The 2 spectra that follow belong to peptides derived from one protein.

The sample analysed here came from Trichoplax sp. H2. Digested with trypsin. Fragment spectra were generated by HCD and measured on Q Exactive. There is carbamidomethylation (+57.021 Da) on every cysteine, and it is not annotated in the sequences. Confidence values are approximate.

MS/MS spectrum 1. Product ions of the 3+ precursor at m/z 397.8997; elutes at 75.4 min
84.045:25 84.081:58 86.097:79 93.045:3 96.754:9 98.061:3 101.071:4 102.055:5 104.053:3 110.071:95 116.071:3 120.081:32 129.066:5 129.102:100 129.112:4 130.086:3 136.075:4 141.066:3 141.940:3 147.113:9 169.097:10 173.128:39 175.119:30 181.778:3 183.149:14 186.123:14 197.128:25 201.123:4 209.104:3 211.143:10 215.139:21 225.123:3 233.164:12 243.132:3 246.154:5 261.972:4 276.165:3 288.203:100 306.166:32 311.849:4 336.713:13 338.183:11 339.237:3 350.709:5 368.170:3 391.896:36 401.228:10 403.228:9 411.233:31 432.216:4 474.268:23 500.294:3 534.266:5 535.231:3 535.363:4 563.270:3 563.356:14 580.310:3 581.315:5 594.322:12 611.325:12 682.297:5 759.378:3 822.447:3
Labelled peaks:
ion	m/z
y1	175.12
y2	288.20
y3	403.23
y4	474.27
y5	611.33
y5^2+	306.17
y7^2+	411.23
b2	243.13
b2-H2O	225.12
b5-H2O	563.36
b6-H2O^2+	350.71
a1	102.06
a2	215.14
p-H2O^3+	391.90
int PL-CO	183.15
int HA	209.10
int PL	211.14
int LKP	339.24
int PLHAD	534.27
immonium E-H2O	84.05
immonium K-NH3	84.08
immonium L/I	86.10
immonium H	110.07
immonium R	129.11
Call: ELKPLHADIR, very strong, 99%

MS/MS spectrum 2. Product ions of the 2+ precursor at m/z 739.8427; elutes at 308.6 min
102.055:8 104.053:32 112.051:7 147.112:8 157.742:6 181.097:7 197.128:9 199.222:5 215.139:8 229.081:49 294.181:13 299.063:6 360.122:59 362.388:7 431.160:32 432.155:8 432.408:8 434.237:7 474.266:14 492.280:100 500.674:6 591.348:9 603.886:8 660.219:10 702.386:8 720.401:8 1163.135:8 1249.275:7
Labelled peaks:
ion	m/z
y1	147.11
y2	294.18
y4	492.28
y5	591.35
b2	229.08
b3	360.12
b4	431.16
y4-H2O	474.27
y6-H2O	702.39
int VP	197.13
int MAND	432.16
immonium E	102.06
immonium M	104.05
Call: [Acetyl]-GEMANDVEVPTFK, very strong, 99%

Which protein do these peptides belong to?
SCP2 domain-containing protein (TRIADDRAFT_59382, B3S4X5, Trichoplax adhaerens).

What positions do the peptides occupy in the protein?
GEMANDVEVPTFK (2-14), ELKPLHADIR (132-141).

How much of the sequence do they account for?
The sequence coverage is 23 of 144 residues, equal to 16%.